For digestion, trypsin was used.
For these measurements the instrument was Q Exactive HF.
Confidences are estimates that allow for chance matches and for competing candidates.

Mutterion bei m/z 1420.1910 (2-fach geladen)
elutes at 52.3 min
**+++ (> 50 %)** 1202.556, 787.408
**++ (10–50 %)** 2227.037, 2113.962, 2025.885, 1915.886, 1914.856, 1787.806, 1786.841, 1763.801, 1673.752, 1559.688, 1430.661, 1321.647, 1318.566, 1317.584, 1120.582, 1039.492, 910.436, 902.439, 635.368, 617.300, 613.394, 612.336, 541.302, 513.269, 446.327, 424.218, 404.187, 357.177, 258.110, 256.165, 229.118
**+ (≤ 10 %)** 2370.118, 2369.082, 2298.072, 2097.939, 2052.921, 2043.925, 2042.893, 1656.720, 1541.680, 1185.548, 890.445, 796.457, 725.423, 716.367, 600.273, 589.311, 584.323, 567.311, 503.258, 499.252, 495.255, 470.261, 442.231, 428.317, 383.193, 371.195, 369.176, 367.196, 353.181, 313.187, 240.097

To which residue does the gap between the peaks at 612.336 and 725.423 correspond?
Between the peaks lies a gap of 113.087, matching leucine or isoleucine (L/I), for which the residue mass is 113.084.

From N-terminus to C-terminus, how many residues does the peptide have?
It contains 25 residues.

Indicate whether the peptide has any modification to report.
No, there is none to report.

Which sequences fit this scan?
  VEQIAAIAQELNELDYHDAVNVNDR - 0.99

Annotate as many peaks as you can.
404.187 y3
503.258 y4
617.300 y5
716.367 y6
787.408 y7
902.439 y8
1039.492 y9
1202.556 y10
1317.584 y11
1430.661 y12
1673.752 y14
1786.841 y15
1915.886 y16
2043.925 y17
2370.118 y21
229.118 b2
357.177 b3
470.261 b4
541.302 b5
612.336 b6
725.423 b7
796.457 b8
600.273 y5-NH3
1541.680 y13-H2O
1656.720 y14-NH3
2097.939 y18-NH3
240.097 internal EQ-H2O
256.165 internal IAA
258.110 internal EQ
313.187 internal QIA
353.181 internal EQI-H2O
371.195 internal EQI
442.231 internal EQIA

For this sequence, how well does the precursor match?
m/z calculated: 1420.1965. Resulting error: -3.9 ppm.